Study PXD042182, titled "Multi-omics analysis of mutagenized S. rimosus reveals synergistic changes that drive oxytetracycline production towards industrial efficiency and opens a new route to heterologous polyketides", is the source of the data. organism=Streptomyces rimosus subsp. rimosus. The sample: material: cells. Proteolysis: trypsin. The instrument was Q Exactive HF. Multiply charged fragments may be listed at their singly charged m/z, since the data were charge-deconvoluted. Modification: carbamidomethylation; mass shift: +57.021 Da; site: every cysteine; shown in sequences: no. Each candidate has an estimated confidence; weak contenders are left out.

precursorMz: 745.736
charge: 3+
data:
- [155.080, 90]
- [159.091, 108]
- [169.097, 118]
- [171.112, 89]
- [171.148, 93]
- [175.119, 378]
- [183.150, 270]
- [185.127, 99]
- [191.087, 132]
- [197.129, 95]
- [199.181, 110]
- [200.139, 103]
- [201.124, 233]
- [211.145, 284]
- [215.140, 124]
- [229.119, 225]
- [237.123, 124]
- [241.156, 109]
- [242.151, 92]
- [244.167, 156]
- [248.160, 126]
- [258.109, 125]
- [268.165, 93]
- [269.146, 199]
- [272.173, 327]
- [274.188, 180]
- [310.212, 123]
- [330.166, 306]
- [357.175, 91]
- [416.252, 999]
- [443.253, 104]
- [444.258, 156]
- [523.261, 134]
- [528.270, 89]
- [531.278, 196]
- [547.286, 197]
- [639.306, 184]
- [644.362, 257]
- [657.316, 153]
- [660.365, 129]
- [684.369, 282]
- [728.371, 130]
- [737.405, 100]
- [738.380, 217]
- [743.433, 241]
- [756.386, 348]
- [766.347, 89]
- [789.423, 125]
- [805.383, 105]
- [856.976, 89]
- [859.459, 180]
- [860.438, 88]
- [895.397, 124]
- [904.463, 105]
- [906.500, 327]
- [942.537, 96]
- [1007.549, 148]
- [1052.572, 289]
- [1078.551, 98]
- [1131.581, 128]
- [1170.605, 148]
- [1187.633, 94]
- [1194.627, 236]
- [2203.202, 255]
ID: VEQAATGVPIVYTYVLDPATK
Probability: 99%
Mods: none
Chemical formula: C103H163N23O32
Intensity explained: 36%
Bond coverage: 12 of 20
From protein: Putative restriction endonuclease domain-containing protein (SRIMR7_14530, A0ABY3Z077)
Residues the ladder does not order: V1-E2, A4-G7, P9-V11, P18-A19, T20-K21
Peak assignments: 416.252 -> y4; 756.386 -> b8; 906.500 -> y8; 644.362 -> y6; 743.433 -> y7; 201.124 -> a2; 229.119 -> b2; 738.380 -> b8-H2O; 531.278 -> y5; 639.306 -> b7-H2O; 657.316 -> b7; 1170.605 -> y10; 1007.549 -> y9; 248.160 -> y2; 310.212 -> VPI internal; 357.175 -> b3